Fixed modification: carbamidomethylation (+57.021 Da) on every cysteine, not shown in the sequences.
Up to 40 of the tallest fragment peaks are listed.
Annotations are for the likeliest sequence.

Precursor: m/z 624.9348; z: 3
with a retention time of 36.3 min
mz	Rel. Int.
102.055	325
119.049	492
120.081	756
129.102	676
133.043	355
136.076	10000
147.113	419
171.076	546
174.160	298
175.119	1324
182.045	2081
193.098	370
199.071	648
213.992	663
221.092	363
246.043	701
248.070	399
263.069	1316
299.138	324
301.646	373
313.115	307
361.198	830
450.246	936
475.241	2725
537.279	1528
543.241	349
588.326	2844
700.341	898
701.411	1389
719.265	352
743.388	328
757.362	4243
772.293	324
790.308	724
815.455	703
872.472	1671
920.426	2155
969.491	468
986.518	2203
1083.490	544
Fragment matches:
| m/z | ion |
|---|---|
| 175.119 | y1 |
| 450.246 | y4 |
| 537.279 | y5 |
| 700.341 | y6 |
| 757.362 | y7 |
| 920.426 | y8 |
| 1083.490 | y9 |
| 248.070 | b2 |
| 719.265 | b7 |
| 790.308 | b8 |
| 772.293 | b8-H2O |
| 133.043 | a1 |
| 193.098 | internal YG-CO |
| 221.092 | internal YG |
| 543.241 | internal PSASEA |
| 102.055 | E immonium |
| 120.081 | F immonium |
| 136.076 | Y immonium |
What it could be:
* CSPSASEAYYGYSGAFR | almost certain
Theoretical neutral mass: 1871.7785 Da
Mass error: +2.2 ppm
Share of listed intensity explained: 54%
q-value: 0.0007
Stretches of unproven order: C1-S2, P3-E7, G14-F16
Another precursor seems to contribute: DM[Oxidation]NGNIINWR (2+, m/z 624.79): b2 263.069, y2 361.198, y3 475.241, y4 588.326, y5 701.411, y6 815.455, y7 872.472, y8 986.518

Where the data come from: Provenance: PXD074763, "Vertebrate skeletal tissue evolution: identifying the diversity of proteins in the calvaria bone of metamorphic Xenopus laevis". Organism: Xenopus laevis. Proteins were subjected to digestion with trypsin. These are HCD spectra acquired on Q Exactive HF-X.